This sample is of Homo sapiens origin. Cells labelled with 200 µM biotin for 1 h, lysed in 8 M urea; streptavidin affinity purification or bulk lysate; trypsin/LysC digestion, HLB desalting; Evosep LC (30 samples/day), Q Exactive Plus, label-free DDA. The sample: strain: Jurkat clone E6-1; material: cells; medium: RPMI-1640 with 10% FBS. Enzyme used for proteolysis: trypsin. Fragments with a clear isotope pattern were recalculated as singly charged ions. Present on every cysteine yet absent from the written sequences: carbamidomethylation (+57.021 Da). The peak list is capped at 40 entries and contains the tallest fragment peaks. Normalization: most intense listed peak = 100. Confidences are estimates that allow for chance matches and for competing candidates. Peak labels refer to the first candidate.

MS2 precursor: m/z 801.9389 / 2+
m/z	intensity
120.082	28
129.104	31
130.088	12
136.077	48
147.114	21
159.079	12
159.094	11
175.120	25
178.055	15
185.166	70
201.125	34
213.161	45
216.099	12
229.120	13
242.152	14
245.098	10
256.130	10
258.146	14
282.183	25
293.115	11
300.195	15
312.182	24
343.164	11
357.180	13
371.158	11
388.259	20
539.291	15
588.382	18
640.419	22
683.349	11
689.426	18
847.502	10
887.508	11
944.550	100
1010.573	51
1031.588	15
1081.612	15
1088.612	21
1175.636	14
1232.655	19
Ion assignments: 129.104 (y1-H2O); 130.088 (y1-NH3); 147.114 (y1); 159.079 (internal SA); 185.166 (a2); 201.125 (internal LS); 213.161 (b2); 216.099 (internal SAG); 242.152 (internal LQ); 256.130 (internal PSA); 258.146 (y2-NH3); 282.183 (b3-H2O); 300.195 (b3); 343.164 (internal SPSA); 357.180 (internal PSAT); 388.259 (y3); 588.382 (y5); 689.426 (y6); 847.502 (y8); 944.550 (y9); 1031.588 (y10); 1088.612 (y11); 1175.636 (y12); 1232.655 (y13)
Proposed peptide: VLSAGSGSPSATSILQK (confidence 0.99)
Mods: none
Formula: C68H119N19O25
Theoretical neutral mass: 1601.8625 Da
Backbone bonds with an ion: 12 of 16
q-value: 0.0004
Neutral mass: 1601.863 Da
Cleavage: one end was not made by the enzyme